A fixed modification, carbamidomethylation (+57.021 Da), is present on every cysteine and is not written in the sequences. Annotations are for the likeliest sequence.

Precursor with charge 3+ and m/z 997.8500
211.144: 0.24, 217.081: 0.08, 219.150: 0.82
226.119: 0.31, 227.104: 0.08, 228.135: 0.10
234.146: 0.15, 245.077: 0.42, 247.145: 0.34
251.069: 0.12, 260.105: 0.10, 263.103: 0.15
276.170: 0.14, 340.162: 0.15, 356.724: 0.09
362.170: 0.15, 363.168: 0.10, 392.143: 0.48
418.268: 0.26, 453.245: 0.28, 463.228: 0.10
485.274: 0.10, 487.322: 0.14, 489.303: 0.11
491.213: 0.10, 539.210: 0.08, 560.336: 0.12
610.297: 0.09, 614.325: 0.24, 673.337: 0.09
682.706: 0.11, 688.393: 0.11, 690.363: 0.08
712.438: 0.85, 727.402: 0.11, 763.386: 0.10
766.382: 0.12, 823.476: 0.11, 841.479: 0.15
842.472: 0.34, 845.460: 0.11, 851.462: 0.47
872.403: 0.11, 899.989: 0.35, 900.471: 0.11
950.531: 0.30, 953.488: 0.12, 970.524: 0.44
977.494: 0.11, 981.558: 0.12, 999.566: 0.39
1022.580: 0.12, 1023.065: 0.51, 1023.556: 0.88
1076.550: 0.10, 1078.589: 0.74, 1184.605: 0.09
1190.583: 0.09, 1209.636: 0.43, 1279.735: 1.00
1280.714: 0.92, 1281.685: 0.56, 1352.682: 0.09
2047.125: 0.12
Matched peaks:
b3	228.135
y2	234.146
int. AMG	260.105
int. YQA	363.168
y4	418.268
b5	485.274
y5	489.303
y6	560.336
b6	614.325
y7	688.393
b7	727.402
y8	851.462
y9	950.531
y11	1078.589
y12	1209.636
Likeliest peptide: AVGKEELGKNINADEAAAMGAVYQAAALSK at M+1 (prob. 85%); alternatively another sequence or form (prob. 15%)
PTMs: none
Chemical formula: C128H212N36O44S
Explained intensity: 21%
Organism: Homo sapiens
Neutral mass: 2990.528 Da (M+1 peak)
Order not shown by the fragments: A1-G3, K4-E5, G8-A18, G20-A21, A27-L28, S29-K30

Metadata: The biological source of the sample is Homo sapiens. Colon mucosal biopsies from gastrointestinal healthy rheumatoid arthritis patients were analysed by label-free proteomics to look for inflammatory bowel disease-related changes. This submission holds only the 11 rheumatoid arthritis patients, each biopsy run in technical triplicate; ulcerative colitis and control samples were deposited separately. The digesting enzyme was trypsin. Which fragmentation method? HCD.